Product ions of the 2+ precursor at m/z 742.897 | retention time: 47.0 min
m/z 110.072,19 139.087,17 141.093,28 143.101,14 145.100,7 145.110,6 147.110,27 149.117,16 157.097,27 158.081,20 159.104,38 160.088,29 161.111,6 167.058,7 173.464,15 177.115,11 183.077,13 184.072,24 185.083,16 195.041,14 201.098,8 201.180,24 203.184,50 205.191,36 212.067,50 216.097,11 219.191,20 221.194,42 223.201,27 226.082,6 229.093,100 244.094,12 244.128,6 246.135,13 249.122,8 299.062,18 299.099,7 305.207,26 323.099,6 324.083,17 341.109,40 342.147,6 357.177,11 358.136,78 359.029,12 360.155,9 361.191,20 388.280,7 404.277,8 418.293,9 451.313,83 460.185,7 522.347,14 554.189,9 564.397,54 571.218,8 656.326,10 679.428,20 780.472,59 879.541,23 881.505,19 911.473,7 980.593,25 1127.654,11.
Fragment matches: 201.098: a2; 212.067: b2-NH3; 229.093: b2; 341.109: b3-NH3; 358.136: b3; 451.313: y1; 564.397: y2; 679.428: y3; 780.472: y4; 879.541: y5; 980.593: y6; 1127.654: y7
Peptide: NNEFTVTDLK[iTRAQ8plex]
Chance of being right: 0.99
Could also be: none found
Modifications: an iTRAQ 8-plex tag on K10 | Chemical formula: C58[13C]7H105N16[15N]O22 | Matched intensity: 40% | Cleavages seen: 8 of 9 | Observed mass: 1483.779 Da | Order not fixed by the main ion series: none

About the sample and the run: Origin (species): Sus scrofa domesticus. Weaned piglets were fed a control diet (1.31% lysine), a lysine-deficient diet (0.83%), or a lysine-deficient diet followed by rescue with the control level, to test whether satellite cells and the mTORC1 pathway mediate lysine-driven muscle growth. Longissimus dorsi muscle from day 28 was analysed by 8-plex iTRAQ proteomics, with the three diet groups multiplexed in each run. Experimental condition: run type: fraction series; strain: Duroc x Landrace x Large White crossbred; material: longissimus dorsi skeletal muscle; multiplexed diets: control (1.31% lysine), lysine deficiency (0.83% lysine), lysine rescue, pooled reference; fraction: 8. Proteins were cut into peptides with trypsin. Measured on Orbitrap Fusion (HCD).